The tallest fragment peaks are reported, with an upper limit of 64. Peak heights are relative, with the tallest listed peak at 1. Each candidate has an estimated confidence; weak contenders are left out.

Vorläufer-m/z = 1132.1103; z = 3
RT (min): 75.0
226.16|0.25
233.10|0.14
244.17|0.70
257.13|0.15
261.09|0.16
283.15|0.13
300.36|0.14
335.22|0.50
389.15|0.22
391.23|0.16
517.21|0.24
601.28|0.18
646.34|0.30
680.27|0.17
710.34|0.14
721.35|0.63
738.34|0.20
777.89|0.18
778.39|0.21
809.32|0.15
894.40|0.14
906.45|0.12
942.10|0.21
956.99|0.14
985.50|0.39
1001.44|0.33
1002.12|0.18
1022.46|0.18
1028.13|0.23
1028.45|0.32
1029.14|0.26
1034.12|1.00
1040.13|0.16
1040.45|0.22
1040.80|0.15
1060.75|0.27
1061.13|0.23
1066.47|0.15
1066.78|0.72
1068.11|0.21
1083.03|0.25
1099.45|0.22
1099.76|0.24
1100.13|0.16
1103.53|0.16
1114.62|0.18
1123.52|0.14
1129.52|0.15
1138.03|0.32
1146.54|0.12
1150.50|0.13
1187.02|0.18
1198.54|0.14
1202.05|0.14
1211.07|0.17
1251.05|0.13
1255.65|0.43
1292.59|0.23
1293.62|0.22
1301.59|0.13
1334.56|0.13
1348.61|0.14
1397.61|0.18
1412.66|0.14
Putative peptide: MEQQYES[Phospho]S[Phospho]S[Phospho]DGTEKLPEREEIC[Carbamidomethyl]HFPK (confidence 85%); else other (confidence 15%)
PTMs: phosphorylation on S7, phosphorylation on S8, phosphorylation on S9 and carbamidomethylation on C22
Formula: C133H207N36O58P3S2
Monoisotopic mass: 3393.3009 Da
Mass error: +2.4 ppm
Intensity explained: 27%
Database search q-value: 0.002
Protein match: Transcriptional regulator ATRX (ATRX, P46100)
Measured neutral mass: 3393.309 Da
Order not fixed by the main ion series: M1-E2, S7-D10, E13-K14, P16-H23, P25-K26
Peak identities:
244.17 y2
721.35 y11 2+
985.50 y16 2+
226.16 y2-H2O
517.21 b4
1099.45 precursor-H3PO4 3+
389.15 b3
778.39 y12 2+ isotope
777.89 y12 2+
680.27 b5
261.09 b2
391.23 y3
809.32 b6
956.99 y15 2+
233.10 a2
906.45 y14 2+

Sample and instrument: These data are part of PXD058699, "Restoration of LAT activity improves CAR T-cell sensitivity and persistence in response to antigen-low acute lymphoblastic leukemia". This one is from Homo sapiens. Experimental condition: strain: Jurkat (CD22BBz CAR clone) co-incubated with NALM6; material: cells; time: 15 min co-incubation; extract: phosphopeptides (TiO2 and Fe-NTA enrichment); fraction: high pH fraction 11. The protease here was trypsin. Recorded with HCD fragmentation (instrument: Q Exactive HF-X).